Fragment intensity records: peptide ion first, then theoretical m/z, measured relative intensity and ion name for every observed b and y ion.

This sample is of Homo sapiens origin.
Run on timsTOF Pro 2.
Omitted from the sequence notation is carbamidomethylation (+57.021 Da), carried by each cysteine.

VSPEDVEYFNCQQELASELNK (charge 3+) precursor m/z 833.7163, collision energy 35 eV
374.240 509 y3
503.282 647 y4
528.230 546 b5
580.301 595 y10^2+
590.314 449 y5
627.298 453 b6
660.317 999 y11^2+
661.352 692 y6
717.338 153 y12^2+
756.341 195 b7
774.436 101 y7
790.872 576 y13^2+
903.478 258 y8
919.404 528 b8
1031.537 393 y9
1066.473 340 b9
1180.516 202 b10

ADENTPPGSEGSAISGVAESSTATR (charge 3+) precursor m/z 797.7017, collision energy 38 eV
316.114 463 b3
448.251 594 y4
461.235 545 y9^2+
531.205 772 b5
535.283 526 y5
622.315 473 y6
628.257 907 b6
751.358 540 y7
782.332 652 b8
822.395 652 y8
869.364 53 b9
921.464 594 y9
930.950 627 y20^2+
978.485 502 y10
1065.517 999 y11
1142.460 396 b12
1178.601 222 y12
1213.497 396 b13

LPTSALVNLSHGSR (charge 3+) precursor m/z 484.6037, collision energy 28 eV
319.172 860 y3
385.699 467 y7^2+
399.224 289 b4
435.233 506 y8^2+
456.231 666 y4
470.261 501 b5
491.775 239 y9^2+
527.294 841 y10^2+
543.263 999 y5
570.810 543 y11^2+
583.345 252 b6
621.333 713 y12^2+
656.347 511 y6
669.860 422 y13^2+
770.390 705 y7
796.456 268 b8
869.459 808 y8
982.543 747 y9
1053.580 268 y10
1140.612 218 y11

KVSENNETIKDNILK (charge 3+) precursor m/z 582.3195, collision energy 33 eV
260.197 92 y2
401.190 27 b7^2+
422.269 199 y7^2+
444.245 374 b4
451.714 331 b8^2+
487.324 259 y4
558.288 242 b5
572.304 284 b10^2+
594.335 396 y10^2+
602.351 336 y5
629.817 466 b11^2+
651.357 506 y11^2+
672.331 244 b6
686.839 369 b12^2+
715.878 314 y12^2+
730.446 291 y6
743.381 688 b13^2+
759.394 999 y13^2+
799.923 449 b14^2+
801.374 439 b7
808.928 429 y14^2+
843.530 244 y7
902.421 252 b8
944.578 202 y8
1015.505 269 b9
1073.620 271 y9
1517.781 269 y13

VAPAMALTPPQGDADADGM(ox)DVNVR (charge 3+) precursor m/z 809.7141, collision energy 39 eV
274.187 610 y2
339.203 349 b4
470.243 736 b5
541.280 999 b6
589.759 545 y11^2+
654.364 290 b7
749.361 392 y6
755.412 398 b8
788.339 427 y15^2+
806.383 333 y7
836.865 921 y16^2+
852.465 226 b9
887.389 357 y17^2+
921.409 736 y8
949.518 201 b10
992.447 228 y9
1107.474 180 y10
1178.511 102 y11
1293.538 266 y12
1350.559 220 y13

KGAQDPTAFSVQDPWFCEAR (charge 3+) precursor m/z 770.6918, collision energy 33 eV
458.730 842 b9^2+
483.219 795 y7^2+
500.246 633 b5
502.246 766 b10^2+
535.229 538 y4
604.761 566 y9^2+
682.298 480 y5
698.347 709 b7
721.849 761 b14^2+
769.384 361 b8
771.346 304 y12^2+
888.423 614 b16^2+
916.452 666 b9
965.430 999 y7
968.438 352 b17^2+
1003.484 361 b10
1080.457 419 y8
1208.515 52 y9
1345.638 371 b13

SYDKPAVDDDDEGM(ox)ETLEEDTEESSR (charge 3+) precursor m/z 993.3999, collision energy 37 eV
541.218 278 y9^2+
597.760 628 y10^2+
823.343 489 y7
952.385 500 y8
994.381 999 y17^2+
1081.428 448 y9
1194.512 350 y10

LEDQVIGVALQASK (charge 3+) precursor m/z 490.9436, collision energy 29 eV
234.145 678 y2
305.182 498 y3
433.241 362 y4
486.219 292 b4
546.325 265 y5
585.288 262 b5
617.362 336 y6
698.372 445 b6
716.430 242 y7
755.393 360 b7
773.452 999 y8
886.536 280 y9

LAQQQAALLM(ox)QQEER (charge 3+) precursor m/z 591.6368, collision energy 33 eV
304.162 341 y2
313.187 521 b3
433.204 200 y3
441.246 601 b4
475.224 681 y7^2+
561.263 999 y4
569.304 705 b5
640.341 341 b6
689.321 765 y5
711.378 488 b7
730.862 551 y12^2+
794.891 504 y13^2+
824.462 348 b8
836.357 575 y6
937.547 324 b9
949.441 341 y7
1062.525 374 y8
1084.582 284 b10
1133.562 264 y9
1204.599 207 y10
1332.658 43 y11